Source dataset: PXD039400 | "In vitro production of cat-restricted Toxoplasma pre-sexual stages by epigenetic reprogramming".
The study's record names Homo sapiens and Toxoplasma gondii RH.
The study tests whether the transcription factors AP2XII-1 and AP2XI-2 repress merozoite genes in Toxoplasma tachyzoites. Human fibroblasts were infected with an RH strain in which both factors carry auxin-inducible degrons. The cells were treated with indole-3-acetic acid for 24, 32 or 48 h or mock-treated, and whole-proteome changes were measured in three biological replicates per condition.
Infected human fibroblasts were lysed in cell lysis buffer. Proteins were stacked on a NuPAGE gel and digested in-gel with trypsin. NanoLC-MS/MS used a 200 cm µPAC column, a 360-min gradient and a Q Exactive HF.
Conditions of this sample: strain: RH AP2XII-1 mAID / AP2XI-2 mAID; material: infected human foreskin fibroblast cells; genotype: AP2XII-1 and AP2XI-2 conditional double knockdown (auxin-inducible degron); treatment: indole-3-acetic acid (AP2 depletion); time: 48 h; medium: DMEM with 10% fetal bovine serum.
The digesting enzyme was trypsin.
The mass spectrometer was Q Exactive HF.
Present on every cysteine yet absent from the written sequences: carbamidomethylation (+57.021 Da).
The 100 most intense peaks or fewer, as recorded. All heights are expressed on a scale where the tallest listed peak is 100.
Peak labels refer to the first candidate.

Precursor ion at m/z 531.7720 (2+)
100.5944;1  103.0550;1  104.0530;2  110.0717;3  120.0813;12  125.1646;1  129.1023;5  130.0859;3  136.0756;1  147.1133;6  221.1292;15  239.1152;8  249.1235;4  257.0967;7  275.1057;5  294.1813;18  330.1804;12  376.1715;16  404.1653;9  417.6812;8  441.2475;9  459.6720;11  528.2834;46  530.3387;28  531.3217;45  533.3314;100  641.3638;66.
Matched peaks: y1 +K (147.1133), y2 +F (294.1813), y3 +F (441.2475), y4 +S (528.2834), y5 +L (641.3638), b2 +(ac)-MT (275.1057), y1-H2O (129.1023), y1-NH3 (130.0859), b2-H2O (257.0967), b3-H2O (404.1653), int TF-CO (221.1292), int TF (249.1235), Imm-M (104.0530), Imm-F (120.0813)
Proposed peptide: (ac)-MTFLSFFK
Assignment confidence: near certain, 99%
Mods: acetylation on the N-terminus
Calculated mass: 1061.5256 Da
From protein: Pyrophosphate--fructose 6-phosphate 1-phosphotransferase (BN1205_067980, B9Q857)
Position in protein: 1-8
Neutral mass: 1061.529 Da
Residues whose order the peaks leave open: M1-T2